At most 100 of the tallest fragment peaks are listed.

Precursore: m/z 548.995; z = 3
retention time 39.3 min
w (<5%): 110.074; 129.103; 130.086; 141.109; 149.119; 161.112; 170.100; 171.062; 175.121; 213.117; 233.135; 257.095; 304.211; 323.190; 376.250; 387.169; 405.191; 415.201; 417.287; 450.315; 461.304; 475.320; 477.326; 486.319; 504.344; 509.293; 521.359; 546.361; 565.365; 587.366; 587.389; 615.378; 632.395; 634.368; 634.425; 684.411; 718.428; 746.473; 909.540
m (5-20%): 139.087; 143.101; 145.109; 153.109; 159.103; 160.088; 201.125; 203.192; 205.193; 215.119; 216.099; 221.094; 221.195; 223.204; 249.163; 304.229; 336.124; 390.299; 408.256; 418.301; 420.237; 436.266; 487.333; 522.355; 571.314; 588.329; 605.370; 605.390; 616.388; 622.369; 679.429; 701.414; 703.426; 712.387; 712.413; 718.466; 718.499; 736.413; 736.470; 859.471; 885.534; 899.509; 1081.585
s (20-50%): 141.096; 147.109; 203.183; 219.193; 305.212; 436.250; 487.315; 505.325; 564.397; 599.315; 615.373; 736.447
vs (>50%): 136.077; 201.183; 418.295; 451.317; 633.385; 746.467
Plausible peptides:
  [+304.2054]-ISQLYGDLK[+304.2054] 0.99
Chemical formula: C61[13C]14H125N17[15N]2O21
Matched intensity: 45%
Cleavages seen: 8 of 8
Protein: Succinate dehydrogenase [ubiquinone] flavoprotein subunit, mitochondrial (Sdha, Q8K2B3)
Location: 539-547
Neutral mass: 1643.963 Da
Order taken from the database: none
Fragment annotation: 136.077 = Imm-Y | 216.099 = SQ internal | 221.094 = YG internal | 305.212 = whole tag | 390.299 = a1 | 418.295 = b1 | 451.317 = y1 | 477.326 = a2 | 487.315 = b2-H2O | 505.325 = b2 | 564.397 = y2 | 605.390 = a3 | 615.378 = b3-H2O | 633.385 = b3 | 679.429 = y3 | 718.428 = y4-H2O | 736.447 = y4 | 746.473 = b4 | 899.509 = y5 | 909.540 = b5 | 1081.585 = b7

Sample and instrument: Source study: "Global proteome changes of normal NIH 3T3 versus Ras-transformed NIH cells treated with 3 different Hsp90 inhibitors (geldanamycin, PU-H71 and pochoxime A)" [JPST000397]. The sample originates from Mus musculus. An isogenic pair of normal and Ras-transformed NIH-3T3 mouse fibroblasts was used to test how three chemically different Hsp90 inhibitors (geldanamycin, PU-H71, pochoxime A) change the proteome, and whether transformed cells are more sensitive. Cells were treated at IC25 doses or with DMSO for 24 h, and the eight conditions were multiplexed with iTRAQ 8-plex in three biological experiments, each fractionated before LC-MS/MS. The sample: material: cultured fibroblast cells; time: 24 h treatment; medium: DMEM with 10% fetal bovine serum; mixed in run: normal NIH-3T3 and Ras-transformed NIH-3T3 cells treated with vehicle (DMSO), geldanamycin, PU-H71 or pochoxime A. Protein cleavage by trypsin. The data come from TripleTOF 5600.